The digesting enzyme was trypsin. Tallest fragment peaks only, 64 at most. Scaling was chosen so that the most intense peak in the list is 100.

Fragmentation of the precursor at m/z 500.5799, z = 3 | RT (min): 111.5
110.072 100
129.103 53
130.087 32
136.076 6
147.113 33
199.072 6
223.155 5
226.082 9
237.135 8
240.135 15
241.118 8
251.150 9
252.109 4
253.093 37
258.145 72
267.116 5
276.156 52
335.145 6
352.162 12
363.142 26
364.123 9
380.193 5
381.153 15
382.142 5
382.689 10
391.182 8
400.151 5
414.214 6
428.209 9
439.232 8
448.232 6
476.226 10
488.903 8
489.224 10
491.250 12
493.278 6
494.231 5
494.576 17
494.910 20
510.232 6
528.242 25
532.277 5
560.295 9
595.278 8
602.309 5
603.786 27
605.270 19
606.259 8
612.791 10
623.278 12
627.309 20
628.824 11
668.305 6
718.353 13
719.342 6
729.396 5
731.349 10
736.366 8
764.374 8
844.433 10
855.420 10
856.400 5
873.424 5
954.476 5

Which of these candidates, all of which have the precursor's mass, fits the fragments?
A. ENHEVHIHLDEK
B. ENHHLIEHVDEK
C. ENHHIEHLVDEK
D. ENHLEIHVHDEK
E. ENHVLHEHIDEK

D, which is ENHLEIHVHDEK.

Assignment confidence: 0.99
Annotation: 110.072 is H immonium; 129.103 is y1-H2O; 130.087 is y1-NH3; 147.113 is y1; 223.155 is internal HL-CO; 226.082 is b2-H2O; 237.135 is internal HV; 251.150 is internal HL; 252.109 is internal NH; 253.093 is internal HD; 258.145 is y2-H2O; 276.156 is y2; 352.162 is internal VHD; 363.142 is b3-H2O; 364.123 is b3-NH3; 380.193 is internal HLE; 381.153 is b3; 382.689 is y6 2+; 391.182 is y3; 428.209 is b7-H2O 2+; 439.232 is y7 2+; 476.226 is b4-H2O; 489.224 is internal HVHD; 493.278 is internal HLEI; 494.231 is b4; 494.576 is precursor-H2O 3+; 494.910 is precursor-NH3 3+; 510.232 is y4-H2O; 528.242 is y4; 560.295 is y9 2+; 603.786 is b10-H2O 2+; 605.270 is b5-H2O; 606.259 is b5-NH3; 612.791 is b10 2+; 623.278 is b5; 627.309 is y5; 628.824 is y10 2+; 668.305 is b11-H2O 2+; 718.353 is b6-H2O; 719.342 is b6-NH3; 736.366 is b6; 764.374 is y6; 855.420 is b7-H2O; 856.400 is b7-NH3; 873.424 is b7; 954.476 is b8-H2O